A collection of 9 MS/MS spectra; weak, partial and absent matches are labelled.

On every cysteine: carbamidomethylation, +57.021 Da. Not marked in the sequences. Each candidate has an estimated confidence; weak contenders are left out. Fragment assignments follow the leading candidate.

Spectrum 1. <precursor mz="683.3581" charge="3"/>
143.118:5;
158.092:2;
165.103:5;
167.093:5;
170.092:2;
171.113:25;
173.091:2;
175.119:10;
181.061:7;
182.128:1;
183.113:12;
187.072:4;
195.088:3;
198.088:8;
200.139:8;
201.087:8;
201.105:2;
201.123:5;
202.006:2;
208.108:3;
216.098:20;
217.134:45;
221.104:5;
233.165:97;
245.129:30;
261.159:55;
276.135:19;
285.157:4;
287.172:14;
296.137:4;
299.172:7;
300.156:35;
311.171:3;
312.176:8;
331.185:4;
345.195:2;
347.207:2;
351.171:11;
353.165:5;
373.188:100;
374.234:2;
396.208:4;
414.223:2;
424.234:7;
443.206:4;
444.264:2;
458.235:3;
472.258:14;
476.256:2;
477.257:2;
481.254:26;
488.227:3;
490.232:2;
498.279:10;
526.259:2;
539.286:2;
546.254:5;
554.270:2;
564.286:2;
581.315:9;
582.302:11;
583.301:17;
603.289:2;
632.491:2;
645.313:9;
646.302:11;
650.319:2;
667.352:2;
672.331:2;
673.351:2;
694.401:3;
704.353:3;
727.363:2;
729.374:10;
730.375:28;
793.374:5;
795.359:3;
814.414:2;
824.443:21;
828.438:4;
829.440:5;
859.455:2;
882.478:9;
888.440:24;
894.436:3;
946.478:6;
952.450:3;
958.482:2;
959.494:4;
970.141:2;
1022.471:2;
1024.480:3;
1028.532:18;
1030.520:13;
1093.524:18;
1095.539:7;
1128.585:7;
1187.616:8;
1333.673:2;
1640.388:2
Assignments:
175.119 → y1 +R
312.176 → y2 +H
498.279 → y4 +SV
645.313 → y5 +M(ox)
859.455 → y7 +TI
946.478 → y8 +S
171.113 → b2 +LG
285.157 → b3 +N
158.092 → y1-NH3
481.254 → y4-NH3
581.315 → y5-CH4SO
694.401 → y6-CH4SO
882.478 → y8-CH4SO
1187.616 → y11-CH4SO
143.118 → a2
Peptide matches:
#1 LGNTQGIISAFSTIM(ox)SVHR 90%
Share of listed intensity explained: 14%; Order not shown by the fragments: L1-G2, T4-F11, T13-I14, S16-V17

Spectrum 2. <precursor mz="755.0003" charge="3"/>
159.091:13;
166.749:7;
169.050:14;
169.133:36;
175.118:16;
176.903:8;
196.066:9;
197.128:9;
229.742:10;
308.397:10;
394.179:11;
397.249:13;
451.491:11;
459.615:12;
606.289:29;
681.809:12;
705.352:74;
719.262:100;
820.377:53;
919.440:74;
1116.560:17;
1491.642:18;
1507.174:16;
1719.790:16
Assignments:
175.118 → y1 +R
606.289 → y4 +WNM
705.352 → y5 +V
820.377 → y6 +D
919.440 → y7 +V
169.133 → int(PV-CO)
197.128 → int(PV)
159.091 → immonium W
Peptide matches:
#1 NPDFHGYDSDPVVDVWNMR 90%
Share of listed intensity explained: 52%; Order not shown by the fragments: N1-V12, W16-M18

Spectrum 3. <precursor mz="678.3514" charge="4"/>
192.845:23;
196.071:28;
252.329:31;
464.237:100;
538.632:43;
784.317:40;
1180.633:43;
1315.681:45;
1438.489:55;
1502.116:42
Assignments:
1180.633 → y10
464.237 → b7^2
Peptide matches:
#1 RLHIEDYSVSQTTLDQVFVNFAK 60%

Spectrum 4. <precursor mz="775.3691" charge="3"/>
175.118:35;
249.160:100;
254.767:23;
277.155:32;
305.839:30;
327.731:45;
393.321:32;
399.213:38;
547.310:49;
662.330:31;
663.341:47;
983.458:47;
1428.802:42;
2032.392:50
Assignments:
175.118 → y1 +R
547.310 → y4 +MQL
662.330 → y5 +D
983.458 → y8 +ASY
277.155 → b2 +IY
249.160 → a2
Peptide matches:
#1 IYTPM(ox)EYKGELASYDMQLR 90%
Share of listed intensity explained: 49%; Order not shown by the fragments: I1-Y2, T3-L11, A12-Y14, M16-L18

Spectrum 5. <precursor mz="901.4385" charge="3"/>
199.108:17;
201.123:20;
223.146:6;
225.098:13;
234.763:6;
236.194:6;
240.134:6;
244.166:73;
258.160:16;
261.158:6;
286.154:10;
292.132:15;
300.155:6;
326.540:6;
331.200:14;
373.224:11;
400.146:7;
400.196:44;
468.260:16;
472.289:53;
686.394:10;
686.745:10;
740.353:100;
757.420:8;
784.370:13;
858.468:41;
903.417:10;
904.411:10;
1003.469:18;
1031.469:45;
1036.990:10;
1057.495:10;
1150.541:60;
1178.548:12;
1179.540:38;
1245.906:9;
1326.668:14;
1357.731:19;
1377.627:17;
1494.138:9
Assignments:
244.166 → y2 +PK
331.200 → y3 +S
468.260 → y4 +H
1326.668 → y11
400.196 → b4
740.353 → b7 +GPW
903.417 → b8 +Y
1031.469 → b9 +Q
1178.548 → b10 +F
199.108 → int(PT)
225.098 → int(HS)
292.132 → int(YQ)
Peptide matches:
#1 ARGDGPWYQFPTPEKEFIDHSPK 90%
Share of listed intensity explained: 46%; Order not shown by the fragments: A1-D4, G5-W7, P11-T12, P13-D19, P22-K23

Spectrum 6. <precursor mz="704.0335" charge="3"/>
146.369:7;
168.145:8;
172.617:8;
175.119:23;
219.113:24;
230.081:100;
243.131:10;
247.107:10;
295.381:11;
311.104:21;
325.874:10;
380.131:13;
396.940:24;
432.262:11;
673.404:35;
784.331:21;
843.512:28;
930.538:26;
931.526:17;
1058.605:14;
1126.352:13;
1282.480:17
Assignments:
175.119 → y1 +R
673.404 → y6
843.512 → y8 +GL
930.538 → y9 +S
1058.605 → y10 +Q
311.104 → b2 +YM(ox)
247.107 → b2-CH4SO
380.131 → b3-H2O
Peptide matches:
#1 YM(ox)SVIAELEQSGLGAELKR 90%
Share of listed intensity explained: 38%; Order not shown by the fragments: Y1-M2, S3-E9, G12-L13, G14-K18

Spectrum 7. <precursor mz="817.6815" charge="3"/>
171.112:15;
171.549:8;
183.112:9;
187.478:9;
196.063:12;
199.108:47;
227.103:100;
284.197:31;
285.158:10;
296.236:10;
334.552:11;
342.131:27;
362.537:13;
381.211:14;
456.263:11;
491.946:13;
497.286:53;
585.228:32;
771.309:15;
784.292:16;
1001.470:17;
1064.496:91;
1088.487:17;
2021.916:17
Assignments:
381.211 → y3 +YAK
1064.496 → y9
227.103 → b2 +EP
585.228 → b5-H2O
771.309 → b6-H2O
199.108 → a2
342.131 → int(EDP)
Peptide matches:
#1 EPTM(ox)QWQEDPEPEDENVYAK 60%

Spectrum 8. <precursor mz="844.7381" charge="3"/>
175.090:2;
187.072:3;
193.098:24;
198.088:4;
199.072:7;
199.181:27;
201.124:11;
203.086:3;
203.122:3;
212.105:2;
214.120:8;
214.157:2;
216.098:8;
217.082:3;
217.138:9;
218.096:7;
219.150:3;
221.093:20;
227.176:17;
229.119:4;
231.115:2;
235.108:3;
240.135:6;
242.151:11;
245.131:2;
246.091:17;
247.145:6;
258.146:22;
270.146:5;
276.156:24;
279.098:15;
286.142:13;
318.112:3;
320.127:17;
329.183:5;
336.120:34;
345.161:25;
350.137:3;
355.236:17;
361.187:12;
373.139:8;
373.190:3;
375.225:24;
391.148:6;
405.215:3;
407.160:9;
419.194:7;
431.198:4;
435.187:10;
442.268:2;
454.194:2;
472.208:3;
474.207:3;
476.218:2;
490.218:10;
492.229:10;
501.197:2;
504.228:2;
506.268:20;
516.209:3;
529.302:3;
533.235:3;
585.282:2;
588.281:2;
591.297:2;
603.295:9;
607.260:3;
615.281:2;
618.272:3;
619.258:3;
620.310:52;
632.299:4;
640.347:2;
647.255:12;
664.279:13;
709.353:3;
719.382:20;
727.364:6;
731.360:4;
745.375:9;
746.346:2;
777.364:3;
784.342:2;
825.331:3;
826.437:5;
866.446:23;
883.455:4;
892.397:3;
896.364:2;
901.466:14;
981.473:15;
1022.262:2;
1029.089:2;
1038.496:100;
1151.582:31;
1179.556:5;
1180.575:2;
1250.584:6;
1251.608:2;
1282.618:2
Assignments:
276.156 → y2 +EK
375.225 → y3 +V
506.268 → y4 +M
620.310 → y5 +N
719.382 → y6 +V
866.446 → y7 +F
981.473 → y8 +D
1038.496 → y9 +G
1151.582 → y10 +L
1282.618 → y11 +M
227.176 → b2 +IL
355.236 → b3 +Q
442.268 → b4 +S
529.302 → b5 +S
745.375 → b7 +SE
901.466 → b9 +VG
1179.556 → b11 +YD
1250.584 → b12 +A
258.146 → y2-H2O
727.364 → b7-H2O
826.437 → b8-H2O
883.455 → b9-H2O
199.181 → a2
175.090 → int(AM-CO)
187.072 → int(DA)
193.098 → int(GY-CO)
198.088 → int(QS-H2O)
199.072 → int(SE-H2O)
201.124 → int(EV-CO)
203.086 → int(AM)
203.122 → int(MV-CO)
214.120 → int(VN)
214.157 → int(LQ-CO)
216.098 → int(QS)
217.082 → int(SE)
217.138 → int(ML-CO)
218.096 → int(NM-CO)
219.150 → int(FV-CO)
221.093 → int(GY)
229.119 → int(EV)
231.115 → int(MV)
242.151 → int(LQ)
245.131 → int(ML)
246.091 → int(NM)
247.145 → int(FV)
279.098 → int(YD)
286.142 → int(EVG)
318.112 → int(DAM)
320.127 → int(GDF)
329.183 → int(LQS)
336.120 → int(GYD)
345.161 → int(VNM)
350.137 → int(YDA)
361.187 → int(FVN)
373.190 → int(AMLG)
391.148 → int(SSSE)
407.160 → int(GYDA)
419.194 → int(GDFV)
431.198 → int(DAML)
435.187 → int(VGYD)
476.218 → int(DFVN)
492.229 → int(FVNM)
Peptide matches:
#1 ILQSSSEVGYDAMLGDFVNMVEK 99%
Share of listed intensity explained: 85%; Order not shown by the fragments: S6-E7, V8-G9, Y10-D11, E22-K23

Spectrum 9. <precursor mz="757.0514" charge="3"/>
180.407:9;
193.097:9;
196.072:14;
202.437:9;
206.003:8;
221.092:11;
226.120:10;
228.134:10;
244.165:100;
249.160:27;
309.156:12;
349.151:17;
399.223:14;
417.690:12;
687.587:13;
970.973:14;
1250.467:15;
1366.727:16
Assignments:
244.165 → y2 +PK
228.134 → b2 +LN
399.223 → b7^2
Peptide matches:
#1 LNDVRQAARSAASYM(ox)LFDPK 60%

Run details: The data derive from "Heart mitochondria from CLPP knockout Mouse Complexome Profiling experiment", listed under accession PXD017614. Derived from Mus musculus. Protein cleavage by trypsin. Acquisition instrument: Q Exactive. Fragments with a clear isotope pattern were recalculated as singly charged ions.